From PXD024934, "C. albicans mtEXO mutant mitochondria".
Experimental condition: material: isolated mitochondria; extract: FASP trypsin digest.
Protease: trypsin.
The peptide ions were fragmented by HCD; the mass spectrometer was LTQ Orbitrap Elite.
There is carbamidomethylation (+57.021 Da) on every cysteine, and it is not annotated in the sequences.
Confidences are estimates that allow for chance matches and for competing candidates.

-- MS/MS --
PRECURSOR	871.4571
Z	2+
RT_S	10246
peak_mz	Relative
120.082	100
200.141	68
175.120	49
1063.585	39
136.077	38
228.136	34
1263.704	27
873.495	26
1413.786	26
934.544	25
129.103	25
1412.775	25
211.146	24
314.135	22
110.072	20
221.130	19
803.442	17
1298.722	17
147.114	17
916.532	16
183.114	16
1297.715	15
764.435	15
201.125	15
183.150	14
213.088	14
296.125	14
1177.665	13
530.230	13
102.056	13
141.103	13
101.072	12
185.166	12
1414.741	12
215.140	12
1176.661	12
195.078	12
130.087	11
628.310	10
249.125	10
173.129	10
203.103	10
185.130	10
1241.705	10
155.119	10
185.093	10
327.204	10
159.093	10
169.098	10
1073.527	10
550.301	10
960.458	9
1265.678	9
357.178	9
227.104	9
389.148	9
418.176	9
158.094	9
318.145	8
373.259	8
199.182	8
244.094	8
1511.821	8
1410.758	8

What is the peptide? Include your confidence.
ETTFSIEGLTLFIDR
Conf.: secure, 99%

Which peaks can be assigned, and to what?
175.120 [y1], 550.301 [y4], 764.435 [y6], 934.544 [y8], 1063.585 [y9], 1176.661 [y10], 1263.704 [y11], 1410.758 [y12], 1511.821 [y13], 158.094 [y1-NH3], 916.532 [y8-H2O], 213.088 [b2-H2O], 314.135 [b3-H2O], 102.056 [a1], 203.103 [a2], 120.082 [imm. F], 1177.665 [y10 M+1]

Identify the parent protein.
Altered inheritance of mitochondria protein 9, mitochondrial (AIM9, Q5A922), residues 83 to 97.

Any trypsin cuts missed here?
None were missed.